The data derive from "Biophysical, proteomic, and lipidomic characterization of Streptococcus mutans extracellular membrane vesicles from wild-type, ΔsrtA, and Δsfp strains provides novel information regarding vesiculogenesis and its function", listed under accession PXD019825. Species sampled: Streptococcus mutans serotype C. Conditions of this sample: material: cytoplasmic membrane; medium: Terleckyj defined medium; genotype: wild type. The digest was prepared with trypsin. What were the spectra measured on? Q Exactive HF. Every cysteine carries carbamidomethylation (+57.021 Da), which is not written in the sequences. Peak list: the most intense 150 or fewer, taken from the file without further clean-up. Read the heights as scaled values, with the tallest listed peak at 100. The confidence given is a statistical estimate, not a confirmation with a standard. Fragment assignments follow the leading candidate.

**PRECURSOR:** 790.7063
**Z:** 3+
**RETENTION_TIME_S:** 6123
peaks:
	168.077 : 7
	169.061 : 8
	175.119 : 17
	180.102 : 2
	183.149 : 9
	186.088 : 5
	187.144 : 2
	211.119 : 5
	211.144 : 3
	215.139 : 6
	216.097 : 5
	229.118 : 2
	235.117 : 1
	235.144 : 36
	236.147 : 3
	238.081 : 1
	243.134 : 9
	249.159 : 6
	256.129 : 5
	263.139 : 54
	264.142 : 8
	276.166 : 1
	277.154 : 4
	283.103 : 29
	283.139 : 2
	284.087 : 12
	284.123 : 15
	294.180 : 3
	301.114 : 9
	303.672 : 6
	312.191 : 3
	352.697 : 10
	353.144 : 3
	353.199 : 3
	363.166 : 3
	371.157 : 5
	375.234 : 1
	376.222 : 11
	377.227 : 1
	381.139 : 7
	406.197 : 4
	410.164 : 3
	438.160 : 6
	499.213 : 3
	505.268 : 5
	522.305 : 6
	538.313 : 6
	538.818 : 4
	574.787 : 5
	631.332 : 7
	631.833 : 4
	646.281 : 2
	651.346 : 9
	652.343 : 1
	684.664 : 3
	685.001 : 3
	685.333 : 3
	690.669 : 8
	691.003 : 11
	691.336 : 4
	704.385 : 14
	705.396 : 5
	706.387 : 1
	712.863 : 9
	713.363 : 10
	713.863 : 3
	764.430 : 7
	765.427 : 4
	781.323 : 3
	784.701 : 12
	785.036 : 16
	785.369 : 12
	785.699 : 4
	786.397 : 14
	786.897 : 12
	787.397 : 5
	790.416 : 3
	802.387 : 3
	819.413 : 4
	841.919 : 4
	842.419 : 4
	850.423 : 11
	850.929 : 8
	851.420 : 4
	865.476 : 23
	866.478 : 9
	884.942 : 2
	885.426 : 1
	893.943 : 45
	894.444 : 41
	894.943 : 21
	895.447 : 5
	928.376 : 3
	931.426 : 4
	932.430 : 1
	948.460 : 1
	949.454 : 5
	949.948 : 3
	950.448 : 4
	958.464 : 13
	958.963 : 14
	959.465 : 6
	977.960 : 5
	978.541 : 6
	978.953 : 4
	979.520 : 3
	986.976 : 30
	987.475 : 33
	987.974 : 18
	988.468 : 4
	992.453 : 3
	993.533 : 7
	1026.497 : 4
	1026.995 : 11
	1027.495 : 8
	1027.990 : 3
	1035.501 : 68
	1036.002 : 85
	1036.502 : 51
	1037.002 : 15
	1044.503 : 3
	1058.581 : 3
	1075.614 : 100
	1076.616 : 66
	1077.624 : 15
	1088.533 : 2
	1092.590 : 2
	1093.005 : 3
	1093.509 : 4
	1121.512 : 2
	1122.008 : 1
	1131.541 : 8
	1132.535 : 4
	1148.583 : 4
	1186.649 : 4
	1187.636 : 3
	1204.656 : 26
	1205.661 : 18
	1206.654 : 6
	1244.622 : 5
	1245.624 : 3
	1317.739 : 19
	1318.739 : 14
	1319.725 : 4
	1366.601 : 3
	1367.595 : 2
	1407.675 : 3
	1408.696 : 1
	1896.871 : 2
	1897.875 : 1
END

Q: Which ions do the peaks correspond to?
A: y17^2+i at 1036.00; y17^2 at 1035.50; y17^2+2i at 1036.50; y14^2 at 893.94; y14^2+i at 894.44; y16^2+i at 987.48; y16^2 at 986.98; b3-H2O at 283.10; y14^2+2i at 894.94; y16^2+2i at 987.97; y1 at 175.12; precursor-H2O^3+i at 785.04; y17^2+3i at 1037.00; internal PGE at 284.12; y5 at 704.39; y15^2+i at 958.96; y12^2 at 786.40; y15^2 at 958.46; y12^2+i at 786.90; b3-NH3 at 284.09; precursor-H2O^3 at 784.70; precursor-H2O^3+2i at 785.37; y17^3+i at 691.00; y13^2 at 850.42; y17-NH3^2 at 1027.00; y5^2 at 352.70; y11^2+i at 713.36; b3 at 301.11; internal LE at 243.13; y11^2 at 712.86; y13^2+i at 850.93; b2-NH3 at 169.06; y17^3 at 690.67; y9-NH3 at 1131.54; y17-NH3^2+i at 1027.50; b2-H2O at 168.08; y10^2 at 631.33; b4-NH3 at 381.14; internal LE-CO at 215.14; internal YL-CO at 249.16; b5-NH3 at 438.16; y15^2+2i at 959.47; y16-H2O^2 at 977.96; y10-NH3 at 1244.62; b2 at 186.09; y14^2+3i at 895.45; internal SQ at 216.10; y9^2 at 574.79; internal PGES at 371.16; y12^2+2i at 787.40; y15-H2O^2 at 949.45; y17-H2O^2 at 1026.50; y13-NH3^2+i at 842.42; y18^2+i at 1093.51; y13-NH3^2 at 841.92; y17^3+2i at 691.34; y10^2+i at 631.83; y6 at 819.41; internal YL at 277.15; y7-NH3 at 931.43; y15-H2O^2+2i at 950.45; precursor-H2O^3+3i at 785.70; y16^2+3i at 988.47; y17-NH3^2+2i at 1027.99; y15-H2O^2+i at 949.95; y5^2+i at 353.20; y11^2+2i at 713.86; internal SQF at 363.17; y10-NH3+i at 1245.62; b9-H2O at 928.38; y18^2 at 1093.01; internal PGESQ at 499.21; y6-NH3 at 802.39; internal PGESQF at 646.28; y14-H2O^2 at 884.94; y7 at 948.46; y14-NH3^2 at 885.43; y7-NH3+i at 932.43

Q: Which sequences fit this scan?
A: QGDPGESQFYLSLEDELMRR (0.99)
Further peaks fit a co-eluting peptide: VYIEPITIEFVTR, charge 2, m/z 790.44; its peaks: b2 at 263.14; y2 at 276.17; y3 at 375.23; b3 at 376.22; b4 at 505.27; y4 at 522.31; y5 at 651.35; y6 at 764.43; y7 at 865.48; b9 at 1058.58; y9 at 1075.61; y10 at 1204.66; y11 at 1317.74